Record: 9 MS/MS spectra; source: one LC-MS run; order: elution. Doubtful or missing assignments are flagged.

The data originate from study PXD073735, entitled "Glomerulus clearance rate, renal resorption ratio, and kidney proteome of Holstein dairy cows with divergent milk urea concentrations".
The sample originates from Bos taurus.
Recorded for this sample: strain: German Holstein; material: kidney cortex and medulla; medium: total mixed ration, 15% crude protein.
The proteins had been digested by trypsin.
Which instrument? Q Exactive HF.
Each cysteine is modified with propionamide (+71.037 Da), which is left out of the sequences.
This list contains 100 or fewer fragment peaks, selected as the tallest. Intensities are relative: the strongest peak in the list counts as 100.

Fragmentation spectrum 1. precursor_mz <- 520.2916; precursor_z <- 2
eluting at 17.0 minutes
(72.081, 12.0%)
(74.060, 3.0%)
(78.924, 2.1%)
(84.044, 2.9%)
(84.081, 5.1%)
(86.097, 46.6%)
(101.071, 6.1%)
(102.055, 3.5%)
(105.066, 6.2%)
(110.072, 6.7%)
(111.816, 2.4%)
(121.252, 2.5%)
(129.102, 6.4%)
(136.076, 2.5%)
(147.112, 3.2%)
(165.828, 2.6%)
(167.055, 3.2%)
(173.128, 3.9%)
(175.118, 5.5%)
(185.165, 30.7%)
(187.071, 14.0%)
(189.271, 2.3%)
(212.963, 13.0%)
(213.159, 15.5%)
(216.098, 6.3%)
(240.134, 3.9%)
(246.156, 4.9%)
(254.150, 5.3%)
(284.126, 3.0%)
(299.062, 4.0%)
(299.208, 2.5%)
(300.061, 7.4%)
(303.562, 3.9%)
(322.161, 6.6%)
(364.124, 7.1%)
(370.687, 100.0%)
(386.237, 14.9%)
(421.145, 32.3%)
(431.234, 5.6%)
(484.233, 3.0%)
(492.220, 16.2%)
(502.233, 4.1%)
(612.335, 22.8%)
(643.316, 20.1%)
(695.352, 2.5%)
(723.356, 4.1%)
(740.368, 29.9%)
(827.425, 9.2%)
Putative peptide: LVSQPEPAAK
Est. probability: 0.90
Other contenders: n/a
Taxon: Bos taurus | Residues the ladder does not order: L1-V2, S3-Q4, P5-E6, P7-A9
Identified fragments: 72.081 (imm. V), 84.044 (imm. E-H2O), 84.081 (imm. K-NH3), 86.097 (imm. L/I), 101.071 (imm. Q), 102.055 (imm. E), 129.102 (y1-H2O+), 147.112 (y1+), 185.165 (a2+), 213.159 (b2+), 240.134 (int(PAA)), 386.237 (y4+), 612.335 (y6+), 827.425 (y8+)

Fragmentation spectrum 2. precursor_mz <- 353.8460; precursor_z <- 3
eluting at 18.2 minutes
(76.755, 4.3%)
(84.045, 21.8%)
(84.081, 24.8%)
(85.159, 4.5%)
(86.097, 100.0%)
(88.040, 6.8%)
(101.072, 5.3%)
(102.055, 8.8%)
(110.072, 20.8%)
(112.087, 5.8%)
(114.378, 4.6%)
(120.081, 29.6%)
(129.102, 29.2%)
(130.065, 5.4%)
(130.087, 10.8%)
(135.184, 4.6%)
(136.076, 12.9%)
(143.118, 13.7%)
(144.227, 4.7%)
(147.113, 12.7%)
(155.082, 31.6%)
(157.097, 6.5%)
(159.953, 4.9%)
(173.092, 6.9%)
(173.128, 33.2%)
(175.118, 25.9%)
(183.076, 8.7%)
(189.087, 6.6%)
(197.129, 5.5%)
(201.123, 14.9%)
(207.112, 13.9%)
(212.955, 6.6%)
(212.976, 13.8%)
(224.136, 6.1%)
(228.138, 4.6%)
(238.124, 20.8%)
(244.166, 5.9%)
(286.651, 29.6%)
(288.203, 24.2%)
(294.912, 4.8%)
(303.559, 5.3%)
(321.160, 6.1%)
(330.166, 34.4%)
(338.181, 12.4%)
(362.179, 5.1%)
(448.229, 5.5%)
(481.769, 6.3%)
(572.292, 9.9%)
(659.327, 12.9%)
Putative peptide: EASLSPHYR
Est. probability: 0.99
Other contenders: n/a
Taxon: Bos taurus | Residues the ladder does not order: E1-L4
Identified fragments: 84.045 (imm. E-H2O), 86.097 (imm. L/I), 102.055 (a1+), 110.072 (imm. H), 112.087 (imm. R-NH3), 136.076 (imm. Y), 173.092 (a2+), 173.128 (int(SL-CO)), 175.118 (y1+), 183.076 (b2-H2O+), 201.123 (int(SL)), 238.124 (y3++), 286.651 (y4++), 330.166 (y5++), 338.181 (y2+), 572.292 (y4+), 659.327 (y5+)

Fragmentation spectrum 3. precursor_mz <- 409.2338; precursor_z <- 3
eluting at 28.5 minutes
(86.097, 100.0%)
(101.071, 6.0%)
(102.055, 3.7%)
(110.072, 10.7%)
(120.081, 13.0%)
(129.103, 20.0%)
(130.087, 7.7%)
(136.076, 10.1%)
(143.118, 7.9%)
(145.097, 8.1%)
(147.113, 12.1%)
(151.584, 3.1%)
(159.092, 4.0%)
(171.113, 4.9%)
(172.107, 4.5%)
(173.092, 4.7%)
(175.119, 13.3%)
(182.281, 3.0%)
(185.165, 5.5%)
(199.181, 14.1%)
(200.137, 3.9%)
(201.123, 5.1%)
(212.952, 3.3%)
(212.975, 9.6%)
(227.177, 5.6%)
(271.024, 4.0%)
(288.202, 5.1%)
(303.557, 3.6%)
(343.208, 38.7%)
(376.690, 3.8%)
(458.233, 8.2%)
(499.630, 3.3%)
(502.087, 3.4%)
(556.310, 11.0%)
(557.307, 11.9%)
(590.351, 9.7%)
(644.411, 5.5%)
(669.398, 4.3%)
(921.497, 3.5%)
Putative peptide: GKEGAIIVDPAR
Est. probability: 0.90
Other contenders: n/a
Taxon: Bos taurus | Residues the ladder does not order: G1-I6, P10-A11
Identified fragments: 86.097 (imm. L/I), 102.055 (imm. E), 172.107 (y3++), 175.119 (y1+), 199.181 (int(II-CO)), 227.177 (int(II)), 343.208 (y3+), 458.233 (y4+), 556.310 (b6+), 557.307 (y5+), 669.398 (b7+)

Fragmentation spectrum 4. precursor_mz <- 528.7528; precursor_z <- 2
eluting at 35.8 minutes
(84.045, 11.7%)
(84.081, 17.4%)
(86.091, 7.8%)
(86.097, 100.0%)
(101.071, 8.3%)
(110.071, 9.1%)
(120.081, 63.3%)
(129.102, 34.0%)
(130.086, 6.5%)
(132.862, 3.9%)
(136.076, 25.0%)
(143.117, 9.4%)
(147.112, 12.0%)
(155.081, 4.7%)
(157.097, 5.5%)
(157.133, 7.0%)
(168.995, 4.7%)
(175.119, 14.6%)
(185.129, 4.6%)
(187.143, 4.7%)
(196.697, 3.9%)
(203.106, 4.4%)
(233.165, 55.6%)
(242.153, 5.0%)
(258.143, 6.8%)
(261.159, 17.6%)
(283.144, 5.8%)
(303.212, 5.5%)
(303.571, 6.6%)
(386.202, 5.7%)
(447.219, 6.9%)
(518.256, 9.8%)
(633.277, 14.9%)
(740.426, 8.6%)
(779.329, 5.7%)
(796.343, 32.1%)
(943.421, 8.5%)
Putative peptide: LFYDDQQK
Est. probability: 0.99
Other contenders: n/a
Taxon: Bos taurus | Residues the ladder does not order: D5-Q7
Identified fragments: 84.045 (imm. Q-NH3), 84.081 (imm. K-NH3), 86.097 (imm. L/I), 101.071 (imm. Q), 120.081 (imm. F), 129.102 (y1-H2O+), 130.086 (y1-NH3+), 136.076 (imm. Y), 147.112 (y1+), 233.165 (a2+), 258.143 (y2-NH3+), 261.159 (b2+), 386.202 (y3-NH3+), 518.256 (y4+), 633.277 (y5+), 779.329 (y6-NH3+), 796.343 (y6+), 943.421 (y7+)

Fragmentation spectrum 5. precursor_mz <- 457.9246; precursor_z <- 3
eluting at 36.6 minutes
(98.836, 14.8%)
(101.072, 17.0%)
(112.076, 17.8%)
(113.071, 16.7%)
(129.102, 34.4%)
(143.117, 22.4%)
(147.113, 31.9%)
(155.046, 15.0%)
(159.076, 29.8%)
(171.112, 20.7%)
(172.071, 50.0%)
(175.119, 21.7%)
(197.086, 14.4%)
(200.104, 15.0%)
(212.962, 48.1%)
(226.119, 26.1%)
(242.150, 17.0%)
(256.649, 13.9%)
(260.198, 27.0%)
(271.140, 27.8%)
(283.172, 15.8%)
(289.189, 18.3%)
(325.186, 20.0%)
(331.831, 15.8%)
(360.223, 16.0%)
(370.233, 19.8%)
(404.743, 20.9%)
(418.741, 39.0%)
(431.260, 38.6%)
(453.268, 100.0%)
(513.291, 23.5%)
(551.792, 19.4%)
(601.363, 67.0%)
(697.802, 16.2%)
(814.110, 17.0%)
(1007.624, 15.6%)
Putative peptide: GTGIAAQTAGIAAAAK
Est. probability: 0.90
Other contenders: n/a
Taxon: Bos taurus | Residues the ladder does not order: G1-T2, G3-A9, G10-I11
Identified fragments: 101.072 (imm. Q), 129.102 (y1-H2O+), 147.113 (y1+), 159.076 (b2+), 242.150 (int(GIA)), 271.140 (int(AAQ)), 289.189 (y3+), 360.223 (y4+), 431.260 (y5+), 513.291 (y12-H2O++), 601.363 (y7+)

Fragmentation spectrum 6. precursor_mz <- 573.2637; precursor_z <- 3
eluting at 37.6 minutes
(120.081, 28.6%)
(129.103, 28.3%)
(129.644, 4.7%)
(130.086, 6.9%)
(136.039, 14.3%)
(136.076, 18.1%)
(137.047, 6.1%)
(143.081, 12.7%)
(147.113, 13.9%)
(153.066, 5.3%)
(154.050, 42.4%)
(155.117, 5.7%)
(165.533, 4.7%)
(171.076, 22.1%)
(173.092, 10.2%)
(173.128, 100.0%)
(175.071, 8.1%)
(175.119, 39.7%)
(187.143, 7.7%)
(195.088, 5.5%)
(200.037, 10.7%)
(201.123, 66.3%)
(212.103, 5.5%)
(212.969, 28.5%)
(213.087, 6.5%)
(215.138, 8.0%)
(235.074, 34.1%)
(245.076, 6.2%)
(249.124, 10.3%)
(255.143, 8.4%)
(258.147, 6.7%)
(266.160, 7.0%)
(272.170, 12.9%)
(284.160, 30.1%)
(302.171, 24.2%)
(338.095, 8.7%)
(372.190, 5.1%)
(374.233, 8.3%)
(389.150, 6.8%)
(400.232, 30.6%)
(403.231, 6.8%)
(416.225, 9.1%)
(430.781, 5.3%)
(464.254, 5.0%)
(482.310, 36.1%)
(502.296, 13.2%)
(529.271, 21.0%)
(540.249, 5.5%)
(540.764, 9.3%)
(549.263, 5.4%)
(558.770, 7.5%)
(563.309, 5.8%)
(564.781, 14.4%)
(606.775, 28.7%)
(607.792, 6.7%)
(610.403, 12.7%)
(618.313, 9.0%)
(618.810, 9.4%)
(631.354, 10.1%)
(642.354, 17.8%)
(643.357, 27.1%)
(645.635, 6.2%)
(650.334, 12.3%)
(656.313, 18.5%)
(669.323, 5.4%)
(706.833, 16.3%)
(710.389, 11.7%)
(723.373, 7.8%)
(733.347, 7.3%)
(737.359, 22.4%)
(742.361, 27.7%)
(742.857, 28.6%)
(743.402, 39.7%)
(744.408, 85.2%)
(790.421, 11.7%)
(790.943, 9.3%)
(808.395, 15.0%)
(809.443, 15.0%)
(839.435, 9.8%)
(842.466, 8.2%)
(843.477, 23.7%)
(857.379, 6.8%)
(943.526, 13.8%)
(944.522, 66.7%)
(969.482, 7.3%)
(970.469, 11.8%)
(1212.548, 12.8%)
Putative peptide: SM(ox)ATVDEEEHAVLDR
Est. probability: 0.99
Other contenders: n/a
Residues the ladder does not order: S1-M2, H10-A11, L13-D14
Identified fragments: 171.076 (b2-CH4SO+), 175.119 (y1+), 235.074 (b2+), 389.150 (b4-H2O+), 403.231 (y3+), 502.296 (y4+), 549.263 (y9++), 606.775 (y10++), 656.313 (y11++), 706.833 (y12++), 710.389 (y6+), 733.347 (y13-H2O++), 742.361 (y13++), 742.857 (y13++ isotope), 839.435 (y7+), 1212.548 (y10+)
Likely also present: TVTVTLEPAGR, charge 2, m/z 572.32; its peaks: 201.123 (b2+), 302.171 (b3+), 400.232 (y4+), 529.271 (y5+), 642.354 (y6+), 743.402 (y7+), 744.408 (b7+), 842.466 (y8+)

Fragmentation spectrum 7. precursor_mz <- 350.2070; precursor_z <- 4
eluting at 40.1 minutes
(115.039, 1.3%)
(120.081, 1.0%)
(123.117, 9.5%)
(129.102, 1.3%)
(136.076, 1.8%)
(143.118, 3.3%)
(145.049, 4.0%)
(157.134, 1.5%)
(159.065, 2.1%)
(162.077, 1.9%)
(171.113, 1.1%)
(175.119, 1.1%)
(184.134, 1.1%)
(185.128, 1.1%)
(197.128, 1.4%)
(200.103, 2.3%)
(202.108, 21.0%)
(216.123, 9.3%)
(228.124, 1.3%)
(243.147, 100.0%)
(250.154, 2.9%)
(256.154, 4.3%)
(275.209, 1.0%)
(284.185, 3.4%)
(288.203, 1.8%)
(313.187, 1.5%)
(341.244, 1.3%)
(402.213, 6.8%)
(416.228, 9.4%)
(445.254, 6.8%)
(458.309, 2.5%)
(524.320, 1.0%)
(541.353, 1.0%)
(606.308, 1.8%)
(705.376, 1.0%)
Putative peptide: AQIPVIAVESDKK
Est. probability: 0.90
Other contenders: n/a
Taxon: Bos taurus | Residues the ladder does not order: A1-Q2, P4-V5, I6-A7, E9-D11
Identified fragments: 129.102 (y1-H2O+), 200.103 (b2+), 275.209 (y2+), 313.187 (b3+), 445.254 (y8++), 606.308 (y5+), 705.376 (y6+)

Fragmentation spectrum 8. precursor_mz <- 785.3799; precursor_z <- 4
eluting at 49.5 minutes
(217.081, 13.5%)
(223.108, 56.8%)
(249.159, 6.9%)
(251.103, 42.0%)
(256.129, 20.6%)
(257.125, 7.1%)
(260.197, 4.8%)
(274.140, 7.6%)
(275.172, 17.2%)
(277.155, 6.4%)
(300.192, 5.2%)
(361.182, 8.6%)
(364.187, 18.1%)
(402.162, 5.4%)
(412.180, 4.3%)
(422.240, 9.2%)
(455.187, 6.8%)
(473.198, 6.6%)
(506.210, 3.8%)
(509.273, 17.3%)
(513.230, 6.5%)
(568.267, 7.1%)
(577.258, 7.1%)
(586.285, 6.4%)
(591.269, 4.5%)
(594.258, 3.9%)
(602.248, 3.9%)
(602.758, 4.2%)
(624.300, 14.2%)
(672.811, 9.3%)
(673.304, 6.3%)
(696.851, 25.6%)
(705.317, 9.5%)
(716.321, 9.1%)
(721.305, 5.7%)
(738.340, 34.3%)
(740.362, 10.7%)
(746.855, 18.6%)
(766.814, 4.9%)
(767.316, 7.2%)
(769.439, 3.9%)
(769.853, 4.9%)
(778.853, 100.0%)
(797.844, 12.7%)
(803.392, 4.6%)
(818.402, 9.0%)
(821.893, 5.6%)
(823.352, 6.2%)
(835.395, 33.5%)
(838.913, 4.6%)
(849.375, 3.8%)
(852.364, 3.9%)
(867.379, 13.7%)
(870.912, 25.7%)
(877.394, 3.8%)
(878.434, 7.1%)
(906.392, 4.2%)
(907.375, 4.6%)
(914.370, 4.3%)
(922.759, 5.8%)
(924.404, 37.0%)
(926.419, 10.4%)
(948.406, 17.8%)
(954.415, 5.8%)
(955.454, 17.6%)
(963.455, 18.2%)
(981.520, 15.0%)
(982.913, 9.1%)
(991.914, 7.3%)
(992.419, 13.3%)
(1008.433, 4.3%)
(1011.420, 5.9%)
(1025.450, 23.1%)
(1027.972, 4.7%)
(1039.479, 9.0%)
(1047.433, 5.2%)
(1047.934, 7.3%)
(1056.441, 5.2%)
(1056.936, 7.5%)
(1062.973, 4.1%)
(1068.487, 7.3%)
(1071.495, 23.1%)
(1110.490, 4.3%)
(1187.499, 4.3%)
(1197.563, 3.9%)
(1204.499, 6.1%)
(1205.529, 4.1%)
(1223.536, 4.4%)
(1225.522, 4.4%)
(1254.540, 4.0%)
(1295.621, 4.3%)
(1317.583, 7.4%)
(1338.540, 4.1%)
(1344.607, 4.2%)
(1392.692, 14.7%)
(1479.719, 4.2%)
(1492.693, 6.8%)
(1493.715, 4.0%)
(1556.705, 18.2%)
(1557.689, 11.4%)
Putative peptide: SSVVDDM(ox)VHSNPVLYSPGEQPDHCVVIK
Est. probability: 0.90
Other contenders: n/a
Taxon: Bos taurus | Residues the ladder does not order: S1-V3, D5-V8, H9-N11, P12-V13, G18-Q20, P21-D22, H23-V26, I27-K28
Identified fragments: 256.129 (b3-H2O+), 260.197 (y2+), 274.140 (b3+), 594.258 (b11++), 696.851 (y12++), 740.362 (y13++), 769.439 (y6+), 821.893 (y14++), 849.375 (b8+), 878.434 (y15++), 922.759 (y24+++), 981.520 (y8+), 1187.499 (b11+), 1295.621 (y11+), 1392.692 (y12+), 1479.719 (y13+)

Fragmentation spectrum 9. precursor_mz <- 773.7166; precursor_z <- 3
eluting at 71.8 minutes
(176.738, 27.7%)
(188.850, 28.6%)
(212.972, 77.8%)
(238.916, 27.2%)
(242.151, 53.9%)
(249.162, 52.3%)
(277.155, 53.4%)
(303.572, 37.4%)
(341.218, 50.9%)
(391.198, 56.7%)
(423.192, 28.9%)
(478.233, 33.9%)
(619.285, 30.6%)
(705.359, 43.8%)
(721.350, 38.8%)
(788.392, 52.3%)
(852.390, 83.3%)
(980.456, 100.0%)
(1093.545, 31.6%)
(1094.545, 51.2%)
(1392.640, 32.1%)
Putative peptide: IYNLGTGTGYSVLQM(ox)VQAMEK
Est. probability: 0.60
Other contenders: IYNLGTGTGYSVLQMVQAM(ox)EK (0.30)
The fragments leave the site open.
Taxon: Bos taurus
Identified fragments for the leading candidate: 242.151 (int(LQ)), 249.162 (a2+), 277.155 (b2+), 341.218 (int(VLQ)), 391.198 (b3+), 478.233 (y4+), 705.359 (y6+), 852.390 (y7+), 980.456 (y8+), 1093.545 (y9+)